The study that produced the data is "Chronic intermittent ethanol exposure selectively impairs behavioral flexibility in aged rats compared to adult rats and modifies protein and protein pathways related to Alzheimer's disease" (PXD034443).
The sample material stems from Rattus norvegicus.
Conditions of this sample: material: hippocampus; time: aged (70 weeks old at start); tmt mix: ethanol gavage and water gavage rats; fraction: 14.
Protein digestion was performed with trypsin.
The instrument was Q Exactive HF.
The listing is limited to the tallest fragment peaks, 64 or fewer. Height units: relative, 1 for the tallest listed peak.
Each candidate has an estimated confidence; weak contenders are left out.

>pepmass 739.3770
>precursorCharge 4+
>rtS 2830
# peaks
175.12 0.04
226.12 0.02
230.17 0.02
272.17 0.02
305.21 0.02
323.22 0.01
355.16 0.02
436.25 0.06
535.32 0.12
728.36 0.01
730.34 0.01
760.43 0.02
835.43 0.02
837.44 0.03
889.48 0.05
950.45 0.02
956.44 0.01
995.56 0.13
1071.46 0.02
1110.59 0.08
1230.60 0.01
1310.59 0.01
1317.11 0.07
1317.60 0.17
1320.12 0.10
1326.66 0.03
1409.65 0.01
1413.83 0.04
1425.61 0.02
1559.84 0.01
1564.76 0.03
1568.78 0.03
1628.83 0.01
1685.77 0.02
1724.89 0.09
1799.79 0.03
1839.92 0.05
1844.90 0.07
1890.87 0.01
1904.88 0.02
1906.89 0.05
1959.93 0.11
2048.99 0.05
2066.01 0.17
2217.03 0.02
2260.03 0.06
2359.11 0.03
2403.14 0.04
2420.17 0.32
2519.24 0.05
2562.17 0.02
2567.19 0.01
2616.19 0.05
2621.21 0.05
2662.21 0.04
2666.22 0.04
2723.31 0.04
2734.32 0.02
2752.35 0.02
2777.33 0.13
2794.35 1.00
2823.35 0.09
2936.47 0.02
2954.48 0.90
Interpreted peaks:
| m/z | ion |
|---|---|
| 175.12 | y1 +R |
| 995.56 | y5 |
| 1110.59 | y6 +D |
| 1326.66 | y8 +TD |
| 728.36 | y9^2+ +E |
| 1568.78 | y10 +L |
| 1724.89 | y11 +R |
| 1839.92 | y12 +D |
| 2066.01 | y14 +PE |
| 2420.17 | y17 +PQE |
| 2519.24 | y18 +V |
| 436.25 | b1 +[+304.2071]-M |
| 535.32 | b2 +V |
| 760.43 | b4 +PQ |
| 889.48 | b5 +E |
| 1230.60 | b8 +PED |
| 1628.83 | b11 +RLE |
| 1844.90 | b13 +TD |
| 1959.93 | b14 +D |
| 2217.03 | b16 +QE |
| 2048.99 | y14-NH3 |
| 2403.14 | y17-NH3 |
| 2954.48 | parent |
| 355.16 | int. PQE |
| 305.21 | cleaved tag |
Possible identities: {"[+304.2071]-MVPQEPEDRLETDDQEMK[+304.2071]R": 0.99}
Calculated mass: 2953.4771 Da | Error: +0.6 ppm | Share of listed intensity explained: 51% | From protein: Calcium/calmodulin-dependent protein kinase type IV (Camk4, P13234) | Position in protein: 417-435 | Protein's organism: Rattus norvegicus | Measured neutral mass: 2953.479 Da